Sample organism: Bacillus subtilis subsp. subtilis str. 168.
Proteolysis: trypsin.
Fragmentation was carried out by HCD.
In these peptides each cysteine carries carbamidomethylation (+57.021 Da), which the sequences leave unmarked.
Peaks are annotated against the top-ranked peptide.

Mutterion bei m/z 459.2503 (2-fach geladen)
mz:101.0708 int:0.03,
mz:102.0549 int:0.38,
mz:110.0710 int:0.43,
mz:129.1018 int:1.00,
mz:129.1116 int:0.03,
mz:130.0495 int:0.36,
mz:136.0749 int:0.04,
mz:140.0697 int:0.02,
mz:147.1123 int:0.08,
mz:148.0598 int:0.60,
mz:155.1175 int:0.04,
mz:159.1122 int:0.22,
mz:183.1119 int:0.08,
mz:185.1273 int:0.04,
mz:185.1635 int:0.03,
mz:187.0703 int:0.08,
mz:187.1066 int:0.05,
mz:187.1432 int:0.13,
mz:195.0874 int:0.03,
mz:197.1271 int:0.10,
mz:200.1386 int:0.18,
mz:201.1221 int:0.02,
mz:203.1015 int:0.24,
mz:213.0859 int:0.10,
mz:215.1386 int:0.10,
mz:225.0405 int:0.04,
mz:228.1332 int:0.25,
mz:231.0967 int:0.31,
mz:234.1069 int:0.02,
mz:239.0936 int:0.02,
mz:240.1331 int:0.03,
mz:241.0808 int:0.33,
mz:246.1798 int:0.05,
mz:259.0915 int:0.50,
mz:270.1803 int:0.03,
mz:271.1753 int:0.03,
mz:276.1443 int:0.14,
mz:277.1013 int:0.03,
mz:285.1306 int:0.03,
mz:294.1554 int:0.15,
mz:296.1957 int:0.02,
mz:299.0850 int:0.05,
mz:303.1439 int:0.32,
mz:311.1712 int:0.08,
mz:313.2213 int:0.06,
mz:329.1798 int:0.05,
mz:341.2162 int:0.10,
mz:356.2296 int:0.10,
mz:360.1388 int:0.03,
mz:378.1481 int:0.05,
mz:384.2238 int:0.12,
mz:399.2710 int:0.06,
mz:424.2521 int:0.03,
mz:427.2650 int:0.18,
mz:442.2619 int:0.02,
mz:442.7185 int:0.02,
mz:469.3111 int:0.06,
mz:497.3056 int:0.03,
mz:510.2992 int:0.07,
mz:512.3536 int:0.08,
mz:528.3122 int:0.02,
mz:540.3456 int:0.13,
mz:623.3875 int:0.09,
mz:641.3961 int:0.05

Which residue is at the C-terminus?
Glutamate, i.e. E.

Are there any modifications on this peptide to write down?
Modifications to report: none.

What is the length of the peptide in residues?
Peptide length = 9 residues.

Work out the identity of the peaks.
ion	m/z
y1 +E	148.0598
y2 +E	277.1013
y3 +T	378.1481
b2 +AK	200.1386
b3 +A	271.1753
b5 +GV	427.2650
b6 +I	540.3456
b7 +T	641.3961
y1-H2O	130.0495
y2-H2O	259.0915
y3-H2O	360.1388
b2-NH3	183.1119
b4-NH3	311.1712
b7-H2O	623.3875
a5	399.2710
a6	512.3536
int(AGV)	228.1332
int(GVI)	270.1803
int(AGVI)	341.2162
int(KAGV)	356.2296
immonium E	102.0549

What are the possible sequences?
AKAGVITEE, very high, 99%

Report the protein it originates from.
UPF0291 protein YnzC (ynzC, O31818), residues 17 to 25.

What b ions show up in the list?
b2, b3, b5, b6 and b7.

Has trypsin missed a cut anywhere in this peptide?
1; cleavage was missed after K2.